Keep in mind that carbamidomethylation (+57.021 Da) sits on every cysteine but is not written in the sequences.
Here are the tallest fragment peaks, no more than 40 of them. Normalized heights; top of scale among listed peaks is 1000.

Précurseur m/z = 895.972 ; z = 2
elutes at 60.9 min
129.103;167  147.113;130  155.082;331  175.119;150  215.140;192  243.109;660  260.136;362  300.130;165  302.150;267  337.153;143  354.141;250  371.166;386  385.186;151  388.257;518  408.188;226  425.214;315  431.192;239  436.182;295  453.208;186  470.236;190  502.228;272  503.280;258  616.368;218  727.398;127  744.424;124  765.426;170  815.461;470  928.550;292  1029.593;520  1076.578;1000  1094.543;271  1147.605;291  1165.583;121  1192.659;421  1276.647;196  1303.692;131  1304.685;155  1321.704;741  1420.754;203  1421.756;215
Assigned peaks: 147.11 [y1] | 388.26 [y4] | 503.28 [y5] | 616.37 [y6] | 744.42 [y7] | 815.46 [y8] | 928.55 [y9] | 1029.59 [y10] | 1192.66 [y11] | 1321.70 [y12] | 1420.75 [y13] | 243.11 [b3] | 371.17 [b4] | 470.24 [b5] | 129.10 [y1-H2O] | 727.40 [y7-NH3] | 1303.69 [y12-H2O] | 1304.69 [y12-NH3] | 354.14 [b4-NH3] | 453.21 [b5-NH3] | 215.14 [int TL] | 300.13 [int GNQ] | 1421.76 [y13 isotope]
Sequence: AGNQVEYTLAQLDGALK
How sure: 99%
Lower-ranked matches: none
Elemental formula: C78H127N21O27 | Calculated mass: 1789.9210 Da | Cleavages seen: 12 of 16 | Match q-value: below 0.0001 | Precursor neutral mass: 1789.929 Da

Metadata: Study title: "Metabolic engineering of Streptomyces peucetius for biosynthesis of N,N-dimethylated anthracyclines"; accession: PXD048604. Species of origin: Streptomyces peucetius subsp. caesius. Digestion: trypsin. Setup: Q Exactive HF, HCD.